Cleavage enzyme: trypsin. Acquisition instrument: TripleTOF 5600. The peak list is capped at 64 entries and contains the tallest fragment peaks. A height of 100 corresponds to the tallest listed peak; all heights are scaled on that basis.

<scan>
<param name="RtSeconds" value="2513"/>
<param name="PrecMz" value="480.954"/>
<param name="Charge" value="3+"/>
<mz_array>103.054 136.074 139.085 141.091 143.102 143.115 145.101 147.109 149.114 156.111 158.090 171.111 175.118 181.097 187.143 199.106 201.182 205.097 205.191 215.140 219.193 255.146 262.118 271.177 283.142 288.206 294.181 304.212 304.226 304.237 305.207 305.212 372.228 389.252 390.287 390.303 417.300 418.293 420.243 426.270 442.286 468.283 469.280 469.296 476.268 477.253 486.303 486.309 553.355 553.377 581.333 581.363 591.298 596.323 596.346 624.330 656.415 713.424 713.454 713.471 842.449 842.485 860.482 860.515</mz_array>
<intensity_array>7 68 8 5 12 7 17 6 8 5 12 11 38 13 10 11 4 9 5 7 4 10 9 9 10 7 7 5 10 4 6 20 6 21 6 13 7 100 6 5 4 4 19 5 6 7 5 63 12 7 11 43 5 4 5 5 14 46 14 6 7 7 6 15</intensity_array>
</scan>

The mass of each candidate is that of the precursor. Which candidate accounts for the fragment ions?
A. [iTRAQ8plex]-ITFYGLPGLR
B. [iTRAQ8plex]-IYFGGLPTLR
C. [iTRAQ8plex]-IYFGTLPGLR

Option B. Matching the b and y ions to the spectrum gives 4 for A, 10 for B and 8 for C.

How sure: high
Annotation:
| m/z | ion |
|---|---|
| 136.074 | imm. Y |
| 158.090 | y1-NH3 |
| 175.118 | y1 |
| 187.143 | int TL-CO |
| 205.097 | int FG |
| 215.140 | int TL |
| 262.118 | int FGG |
| 271.177 | y2-NH3 |
| 288.206 | y2 |
| 305.212 | whole tag |
| 372.228 | y3-NH3 |
| 389.252 | y3 |
| 390.303 | a1 |
| 418.293 | b1 |
| 469.280 | y4-NH3 |
| 486.303 | y4 |
| 553.355 | a2 |
| 581.363 | b2 |
| 656.415 | y6 |
| 713.424 | y7 |
| 842.485 | b5 |
| 860.515 | y8 |